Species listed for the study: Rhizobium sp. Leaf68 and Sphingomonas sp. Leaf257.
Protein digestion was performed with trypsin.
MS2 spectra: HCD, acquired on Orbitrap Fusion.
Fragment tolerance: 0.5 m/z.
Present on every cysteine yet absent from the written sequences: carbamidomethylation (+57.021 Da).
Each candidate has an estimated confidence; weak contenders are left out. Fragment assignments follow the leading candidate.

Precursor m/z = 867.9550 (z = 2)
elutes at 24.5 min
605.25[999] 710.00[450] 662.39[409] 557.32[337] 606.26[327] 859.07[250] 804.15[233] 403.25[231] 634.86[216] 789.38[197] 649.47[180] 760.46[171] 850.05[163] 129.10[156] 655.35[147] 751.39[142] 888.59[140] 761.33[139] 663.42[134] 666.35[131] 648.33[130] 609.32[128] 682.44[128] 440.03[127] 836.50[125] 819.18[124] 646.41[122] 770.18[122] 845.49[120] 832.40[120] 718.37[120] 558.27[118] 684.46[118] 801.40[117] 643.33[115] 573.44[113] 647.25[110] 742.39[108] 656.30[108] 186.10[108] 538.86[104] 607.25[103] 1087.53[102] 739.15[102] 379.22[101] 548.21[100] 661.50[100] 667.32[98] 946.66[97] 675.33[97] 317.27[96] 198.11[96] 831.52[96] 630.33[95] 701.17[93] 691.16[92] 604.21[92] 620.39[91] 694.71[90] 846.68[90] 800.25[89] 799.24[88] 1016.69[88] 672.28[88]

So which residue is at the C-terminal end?
K (lysine).

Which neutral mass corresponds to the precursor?
Neutral mass: 1733.895 Da; formula: (m/z − 1.00728) × 2.

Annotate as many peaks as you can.
y4 (403.25), y7 (718.37), y8 (789.38), y9 (888.59), y10 (1016.69), y11 (1087.53), y13²⁺ (661.50), y14²⁺ (710.00), y15²⁺ (760.46), y16²⁺ (804.15), b3 (317.27), b6 (648.33), b9 (946.66), y1-H2O (129.10), b2-H2O (198.11), a6 (620.39), b6-H2O or y6-NH3 (630.33), precursor-H2O²⁺ (859.07)

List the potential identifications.
  KSTPYAAQVAAEDAGKK (0.99)